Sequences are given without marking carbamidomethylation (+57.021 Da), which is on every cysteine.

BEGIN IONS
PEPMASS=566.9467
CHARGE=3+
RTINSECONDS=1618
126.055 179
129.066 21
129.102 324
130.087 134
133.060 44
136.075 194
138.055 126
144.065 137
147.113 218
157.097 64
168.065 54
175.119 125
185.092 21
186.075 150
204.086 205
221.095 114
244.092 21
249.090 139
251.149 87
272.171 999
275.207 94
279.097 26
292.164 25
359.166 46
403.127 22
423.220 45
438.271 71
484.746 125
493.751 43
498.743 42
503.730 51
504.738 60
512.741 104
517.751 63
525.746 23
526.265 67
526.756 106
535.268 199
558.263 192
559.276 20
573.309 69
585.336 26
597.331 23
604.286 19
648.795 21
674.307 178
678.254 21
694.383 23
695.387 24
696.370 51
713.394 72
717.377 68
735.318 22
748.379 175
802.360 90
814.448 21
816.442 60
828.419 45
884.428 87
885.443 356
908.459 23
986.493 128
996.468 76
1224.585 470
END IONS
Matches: {"RSDVTDQPPIDPR with O-linked sugar of composition HexNAc1 (+203.079 Da); the site is not settled": "highly likely, 90%"}
Measured neutral mass: 1697.818 Da
Peak annotations: 272.171 y2; 1224.585 b11; 204.086 ox HexNAc; 674.307 b6; 748.379 Y0^2+; 186.075 ox HexNAc-H2O; 144.065 ox HexNAc fragment; 138.055 ox HexNAc fragment; 175.119 y1; 802.360 b7; 996.468 b9; 168.065 ox HexNAc-2H2O; 359.166 b3; 423.220 int. PPID; 498.743 b9^2+; 694.383 y6; 597.331 y5; 244.092 int. DQ; 559.276 b5; 604.286 b11-NH3^2+

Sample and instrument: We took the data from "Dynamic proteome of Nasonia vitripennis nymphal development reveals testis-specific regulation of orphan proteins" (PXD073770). Taxonomy: Nasonia vitripennis. The protease used was trypsin. Tandem mass spectra were obtained on Q Exactive HF.